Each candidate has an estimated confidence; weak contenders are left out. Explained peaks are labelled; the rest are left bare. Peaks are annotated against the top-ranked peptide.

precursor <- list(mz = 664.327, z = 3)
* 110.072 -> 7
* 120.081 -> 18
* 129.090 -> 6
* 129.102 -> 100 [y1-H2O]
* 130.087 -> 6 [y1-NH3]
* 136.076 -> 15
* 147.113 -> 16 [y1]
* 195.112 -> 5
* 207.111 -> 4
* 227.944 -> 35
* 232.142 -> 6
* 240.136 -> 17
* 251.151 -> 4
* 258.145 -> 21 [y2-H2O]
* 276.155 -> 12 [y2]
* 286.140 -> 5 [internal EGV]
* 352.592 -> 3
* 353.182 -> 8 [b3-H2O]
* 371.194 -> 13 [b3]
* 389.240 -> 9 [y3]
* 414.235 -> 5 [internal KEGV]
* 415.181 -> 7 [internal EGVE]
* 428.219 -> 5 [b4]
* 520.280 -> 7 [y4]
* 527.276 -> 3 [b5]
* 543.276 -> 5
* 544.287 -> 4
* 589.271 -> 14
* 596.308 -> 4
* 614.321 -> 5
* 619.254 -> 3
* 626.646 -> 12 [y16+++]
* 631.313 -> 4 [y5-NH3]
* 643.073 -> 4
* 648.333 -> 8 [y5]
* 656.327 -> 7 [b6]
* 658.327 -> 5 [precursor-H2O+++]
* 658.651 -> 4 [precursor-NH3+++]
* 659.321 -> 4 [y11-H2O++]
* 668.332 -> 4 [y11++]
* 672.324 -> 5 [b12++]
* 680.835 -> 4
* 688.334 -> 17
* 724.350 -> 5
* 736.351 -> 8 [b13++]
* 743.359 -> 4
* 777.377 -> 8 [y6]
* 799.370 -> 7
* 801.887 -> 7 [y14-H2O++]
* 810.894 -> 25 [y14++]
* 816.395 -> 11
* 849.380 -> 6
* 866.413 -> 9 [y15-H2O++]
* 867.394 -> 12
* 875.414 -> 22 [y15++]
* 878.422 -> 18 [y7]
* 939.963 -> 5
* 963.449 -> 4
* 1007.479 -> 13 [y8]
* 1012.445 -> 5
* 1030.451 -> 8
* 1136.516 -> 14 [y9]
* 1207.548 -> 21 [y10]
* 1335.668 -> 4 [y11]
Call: [Acetyl]-AKEGVEKAEETEQMIEK (almost certain, 99%)
Modified residues: acetylation on the N-terminus; Molecular formula: C83H139N21O33S; Calculated monoisotopic mass: 1989.9565 Da; Intensity explained: 63%; Cleavages seen: 16 of 16; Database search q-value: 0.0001; From protein: Synaptic vesicle membrane protein VAT-1 homolog-like (Vat1l, Q80TB8); Residues: 2-18; Measured neutral mass: 1989.959 Da

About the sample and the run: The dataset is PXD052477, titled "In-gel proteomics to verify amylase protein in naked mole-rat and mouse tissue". The study's record names Mus musculus and Heterocephalus glaber. The sample: extract: in-gel tryptic digest. The proteins had been digested by trypsin. Recorded with HCD fragmentation (instrument: Orbitrap Exploris 480).